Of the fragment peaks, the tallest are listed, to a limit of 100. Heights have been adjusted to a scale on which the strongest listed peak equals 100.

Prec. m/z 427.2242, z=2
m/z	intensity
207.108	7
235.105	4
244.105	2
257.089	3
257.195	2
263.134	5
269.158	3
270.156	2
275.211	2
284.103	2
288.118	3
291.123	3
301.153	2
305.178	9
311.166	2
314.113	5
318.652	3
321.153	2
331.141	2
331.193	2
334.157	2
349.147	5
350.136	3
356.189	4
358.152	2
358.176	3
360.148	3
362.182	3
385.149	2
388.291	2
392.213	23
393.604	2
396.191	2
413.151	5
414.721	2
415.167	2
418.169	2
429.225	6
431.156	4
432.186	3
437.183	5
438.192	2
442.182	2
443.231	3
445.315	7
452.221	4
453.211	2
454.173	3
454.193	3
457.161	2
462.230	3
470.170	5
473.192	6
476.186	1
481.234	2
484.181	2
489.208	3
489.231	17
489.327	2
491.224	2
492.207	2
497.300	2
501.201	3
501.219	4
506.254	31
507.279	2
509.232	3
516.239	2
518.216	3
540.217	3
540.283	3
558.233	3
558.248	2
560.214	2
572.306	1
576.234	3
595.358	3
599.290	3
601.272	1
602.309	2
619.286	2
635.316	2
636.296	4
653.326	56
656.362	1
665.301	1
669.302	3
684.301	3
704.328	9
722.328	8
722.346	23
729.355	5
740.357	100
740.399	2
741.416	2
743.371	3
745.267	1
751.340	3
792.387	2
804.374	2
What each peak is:
ion	m/z
y3	305.178
y4	392.213
y5	506.254
y6	653.326
y7	740.357
b4	462.230
y5-NH3	489.231
y6-H2O	635.316
y6-NH3	636.296
y6-NH3++	318.652
y7-H2O	722.346
int. SF	235.105
int. SFN-H2O	331.141
int. SFN	349.147
int. NSTG	360.148
Proposed peptides: {"ISFNSTGK": "very high, 99%"}
PTMs: none | Chemical formula: C37H60N10O13 | Calculated monoisotopic mass: 852.4341 Da | Explained intensity: 53% | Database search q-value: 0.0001 | Protein match: TonB-dependent Receptor Plug Domain (SAMN05444388_10978, A0A1M5S0F2) | Observed mass: 852.434 Da | Order not fixed by the main ion series: T6-K8

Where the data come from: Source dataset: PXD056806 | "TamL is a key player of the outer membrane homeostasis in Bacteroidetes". Organism: Flavobacterium johnsoniae. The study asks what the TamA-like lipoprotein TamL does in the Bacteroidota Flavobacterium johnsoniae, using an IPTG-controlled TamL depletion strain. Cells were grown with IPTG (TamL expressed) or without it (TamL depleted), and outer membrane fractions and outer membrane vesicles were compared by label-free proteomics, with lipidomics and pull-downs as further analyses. Sample conditions: medium: CYE medium. Peptides were produced with trypsin as the protease. The mass spectrometer used for acquisition was timsTOF Pro.